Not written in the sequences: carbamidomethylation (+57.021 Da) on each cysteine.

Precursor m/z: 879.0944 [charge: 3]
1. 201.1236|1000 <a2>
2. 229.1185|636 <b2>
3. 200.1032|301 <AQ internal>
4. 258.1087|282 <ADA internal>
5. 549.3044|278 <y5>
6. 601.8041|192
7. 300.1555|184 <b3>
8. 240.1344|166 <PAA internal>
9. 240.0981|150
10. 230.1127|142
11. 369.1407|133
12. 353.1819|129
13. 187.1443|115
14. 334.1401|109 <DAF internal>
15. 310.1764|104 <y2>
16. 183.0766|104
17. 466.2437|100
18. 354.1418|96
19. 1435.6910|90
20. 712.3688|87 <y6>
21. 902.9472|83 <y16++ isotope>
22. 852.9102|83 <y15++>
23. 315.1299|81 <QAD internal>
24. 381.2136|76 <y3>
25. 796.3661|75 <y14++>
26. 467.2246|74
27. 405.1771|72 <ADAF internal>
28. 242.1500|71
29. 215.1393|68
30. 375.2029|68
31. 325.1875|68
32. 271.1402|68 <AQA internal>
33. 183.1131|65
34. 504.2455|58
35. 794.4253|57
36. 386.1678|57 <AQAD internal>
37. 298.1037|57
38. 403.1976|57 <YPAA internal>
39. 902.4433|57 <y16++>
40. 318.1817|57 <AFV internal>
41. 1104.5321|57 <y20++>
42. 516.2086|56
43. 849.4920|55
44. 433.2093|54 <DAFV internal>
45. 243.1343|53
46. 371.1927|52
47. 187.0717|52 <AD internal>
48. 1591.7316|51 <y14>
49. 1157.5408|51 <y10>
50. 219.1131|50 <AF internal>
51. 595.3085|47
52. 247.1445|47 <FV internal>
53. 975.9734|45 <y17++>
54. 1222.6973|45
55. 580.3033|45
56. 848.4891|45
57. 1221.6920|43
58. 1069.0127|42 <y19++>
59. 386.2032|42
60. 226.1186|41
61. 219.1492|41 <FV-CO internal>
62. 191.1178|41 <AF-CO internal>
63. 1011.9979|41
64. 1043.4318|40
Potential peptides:
  DLAQADAFVISFAEHNGHYPAAYK, 99%
Chemical formula: C121H171N31O36
Calculated mass: 2634.2503 Da
Precursor mass error: +4.2 ppm
Share of listed intensity explained: 65%
Bond coverage: 13 of 23
Order not fixed by the main ion series: D1-L2, D6-A7, S11-E14, H15-H18, P20-A21, Y23-K24

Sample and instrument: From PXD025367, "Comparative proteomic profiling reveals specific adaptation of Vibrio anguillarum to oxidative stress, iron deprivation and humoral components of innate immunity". The sample was obtained from Vibrio anguillarum. Digestion protease: trypsin. Acquisition: HCD on Q Exactive.